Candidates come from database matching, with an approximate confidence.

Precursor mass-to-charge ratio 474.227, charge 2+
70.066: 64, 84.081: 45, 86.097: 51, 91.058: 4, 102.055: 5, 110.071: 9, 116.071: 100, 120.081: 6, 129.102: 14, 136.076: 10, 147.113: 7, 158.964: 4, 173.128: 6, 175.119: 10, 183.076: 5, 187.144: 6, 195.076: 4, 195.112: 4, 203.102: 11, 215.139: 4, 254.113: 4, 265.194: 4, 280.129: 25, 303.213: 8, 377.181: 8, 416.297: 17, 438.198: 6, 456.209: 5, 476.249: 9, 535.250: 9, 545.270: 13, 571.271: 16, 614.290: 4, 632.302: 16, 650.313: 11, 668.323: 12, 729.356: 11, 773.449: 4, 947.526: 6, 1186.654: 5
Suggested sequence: [-17.0265]-QAPPPPSSSP (prob. 0.99)
Chemical formula: C42H62N10O15; Theoretical neutral mass: 946.4396 Da; Cleavages seen: 5 of 9; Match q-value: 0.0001; Protein: DUF3198 domain-containing protein (NVIE_008690, A0A060HNF2); Position in protein: 144-153; Precursor neutral mass: 946.439 Da; Residues the ladder does not order: Q1-A2, P5-S8
Interpreted peaks: imm. P (70.066), y1 (116.071), b2 (183.076), PP internal (195.112), y2 (203.102), b3 (280.129), b4 (377.181), y5-H2O (456.209), PPPPS internal (476.249), y6 (571.271), y7-H2O (650.313), y7 (668.323)

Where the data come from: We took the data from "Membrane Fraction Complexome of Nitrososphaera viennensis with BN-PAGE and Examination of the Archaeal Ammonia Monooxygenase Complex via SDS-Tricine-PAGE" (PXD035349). The sample material stems from Nitrososphaera viennensis EN76. Experimental condition: strain: EN76; material: membrane fraction; medium: freshwater medium with ammonium chloride and pyruvate; setting: continuous bioreactor culture; extract: n-dodecyl-beta-D-maltoside solubilised membrane proteins, gel bands. Protein cleavage by trypsin. Mass spectrometer: Q Exactive HF. Charge deconvolution was applied to those fragments whose charge was readable.